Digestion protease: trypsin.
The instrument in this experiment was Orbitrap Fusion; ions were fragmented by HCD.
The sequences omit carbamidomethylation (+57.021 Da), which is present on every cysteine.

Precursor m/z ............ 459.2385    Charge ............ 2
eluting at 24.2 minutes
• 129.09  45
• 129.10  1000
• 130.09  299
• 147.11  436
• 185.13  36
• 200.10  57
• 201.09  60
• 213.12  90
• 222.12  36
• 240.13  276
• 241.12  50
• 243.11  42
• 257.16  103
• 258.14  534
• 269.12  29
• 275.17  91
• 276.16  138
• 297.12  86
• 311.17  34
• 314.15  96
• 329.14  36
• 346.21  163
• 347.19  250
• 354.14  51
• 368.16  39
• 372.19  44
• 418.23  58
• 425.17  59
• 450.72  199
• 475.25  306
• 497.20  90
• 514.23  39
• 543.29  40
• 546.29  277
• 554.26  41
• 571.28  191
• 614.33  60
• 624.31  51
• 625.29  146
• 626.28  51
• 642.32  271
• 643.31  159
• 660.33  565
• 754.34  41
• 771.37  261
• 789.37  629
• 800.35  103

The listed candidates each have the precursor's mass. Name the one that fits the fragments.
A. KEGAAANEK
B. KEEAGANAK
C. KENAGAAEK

Best fit: C

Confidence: very high, 99%
Ions assigned: 129.10 y1-H2O, 130.09 y1-NH3, 147.11 y1, 200.10 int(AGA), 201.09 int(AE), 240.13 b2-H2O, 241.12 b2-NH3, 243.11 int(NAG), 258.14 b2, 276.16 y2, 314.15 int(NAGA), 329.14 int(GAAE), 347.19 y3, 372.19 b3, 418.23 y4, 450.72 p-NH3++, 475.25 y5, 543.29 a6, 546.29 y6, 554.26 b6-NH3, 571.28 b6, 614.33 a7, 624.31 b7-H2O, 625.29 b7-NH3, 642.32 b7, 643.31 y7-NH3, 660.33 y7, 754.34 b8-NH3, 771.37 b8, 789.37 y8